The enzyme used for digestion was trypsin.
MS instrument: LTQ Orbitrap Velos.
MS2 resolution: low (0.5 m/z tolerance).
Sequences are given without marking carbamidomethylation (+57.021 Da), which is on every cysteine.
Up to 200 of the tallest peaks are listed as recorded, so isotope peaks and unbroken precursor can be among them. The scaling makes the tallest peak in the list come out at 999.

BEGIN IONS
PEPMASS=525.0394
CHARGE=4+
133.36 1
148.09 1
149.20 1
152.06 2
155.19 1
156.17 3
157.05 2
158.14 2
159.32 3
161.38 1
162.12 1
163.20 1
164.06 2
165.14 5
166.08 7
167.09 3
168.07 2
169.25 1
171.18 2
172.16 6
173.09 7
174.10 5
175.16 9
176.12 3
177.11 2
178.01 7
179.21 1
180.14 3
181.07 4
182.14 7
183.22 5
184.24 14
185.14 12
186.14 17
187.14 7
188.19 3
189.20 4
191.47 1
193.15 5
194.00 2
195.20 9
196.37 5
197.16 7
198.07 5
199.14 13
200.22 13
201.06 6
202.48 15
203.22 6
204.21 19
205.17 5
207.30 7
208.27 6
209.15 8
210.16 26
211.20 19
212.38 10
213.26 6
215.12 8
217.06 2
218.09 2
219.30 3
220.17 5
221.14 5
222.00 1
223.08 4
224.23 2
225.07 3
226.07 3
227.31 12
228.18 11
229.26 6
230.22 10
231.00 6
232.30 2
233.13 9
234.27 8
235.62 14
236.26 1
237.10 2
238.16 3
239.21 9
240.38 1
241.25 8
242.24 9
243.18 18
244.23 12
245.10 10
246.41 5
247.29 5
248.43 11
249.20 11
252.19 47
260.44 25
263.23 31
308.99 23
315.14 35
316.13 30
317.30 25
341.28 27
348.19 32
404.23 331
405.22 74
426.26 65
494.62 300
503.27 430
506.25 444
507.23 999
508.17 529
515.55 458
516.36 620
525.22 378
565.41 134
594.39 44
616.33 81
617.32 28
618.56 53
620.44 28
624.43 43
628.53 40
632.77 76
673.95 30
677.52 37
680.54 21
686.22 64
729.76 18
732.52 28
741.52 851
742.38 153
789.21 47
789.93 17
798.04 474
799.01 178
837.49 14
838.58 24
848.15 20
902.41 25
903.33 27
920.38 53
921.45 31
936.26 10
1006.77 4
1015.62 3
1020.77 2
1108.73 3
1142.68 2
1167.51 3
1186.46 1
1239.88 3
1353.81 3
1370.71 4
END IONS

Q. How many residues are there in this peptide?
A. Number of residues: 18.

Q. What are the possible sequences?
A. LLNKIENHEFDQLVSIGK - very strong

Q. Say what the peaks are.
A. 404.23 is y4+; 503.27 is y5+; 252.19 is y5++; 616.33 is y6+; 506.25 is y13+++; 624.43 is y16+++; 341.28 is b3+; 677.52 is b11++; 741.52 is b12++; 494.62 is b12+++; 798.04 is b13++; 732.52 is b12-H2O++; 838.58 is b14-H2O++; 565.41 is b5-NH3+ or b14+++; 405.22 is y4+ 13C; 617.32 is y6+ 13C

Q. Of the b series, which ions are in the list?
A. b3, b11, b12 and b13.

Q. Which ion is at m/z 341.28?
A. Ion b3+ is the peak at m/z 341.28: the first 3 residues (LLN), charge 1+.

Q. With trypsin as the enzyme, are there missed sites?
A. Number missed: 1, directly after K4.

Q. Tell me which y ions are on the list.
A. y4, y5, y6, y13 and y16.